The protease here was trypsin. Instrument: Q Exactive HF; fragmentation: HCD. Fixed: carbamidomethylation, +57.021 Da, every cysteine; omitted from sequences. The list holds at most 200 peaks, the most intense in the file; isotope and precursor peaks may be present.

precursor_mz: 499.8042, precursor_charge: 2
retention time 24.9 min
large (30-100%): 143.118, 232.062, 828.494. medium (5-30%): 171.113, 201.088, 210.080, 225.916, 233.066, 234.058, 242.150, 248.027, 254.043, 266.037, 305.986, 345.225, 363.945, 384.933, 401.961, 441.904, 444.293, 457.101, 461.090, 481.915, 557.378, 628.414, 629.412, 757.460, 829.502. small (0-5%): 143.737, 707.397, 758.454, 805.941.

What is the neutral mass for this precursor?
Neutral mass = 2 × (m/z − 1.00728) = 997.594 Da.

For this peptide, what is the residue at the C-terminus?
Residue: arginine (R).

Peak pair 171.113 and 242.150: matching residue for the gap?
Measured gap 71.037 versus residue mass 71.037: a match to alanine (A).

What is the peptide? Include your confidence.
AVAEALVAVR
Confidence in the match: 99%
Other candidates: none

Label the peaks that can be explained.
m/z 143.118: a2
m/z 171.113: b2
m/z 201.088: internal AE
m/z 242.150: b3
m/z 345.225: y3
m/z 444.293: y4
m/z 557.378: y5
m/z 628.414: y6
m/z 629.412: y6 13C
m/z 757.460: y7
m/z 828.494: y8
m/z 829.502: y8 13C

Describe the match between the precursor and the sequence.
That is an error of +1.8 ppm, since the calculated m/z is 499.8033.

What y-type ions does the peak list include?
y3, y4, y5, y6, y7 and y8.

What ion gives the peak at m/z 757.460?
The identity of the m/z 757.460 peak is y7: the last 7 residues (EALVAVR), charge 1+.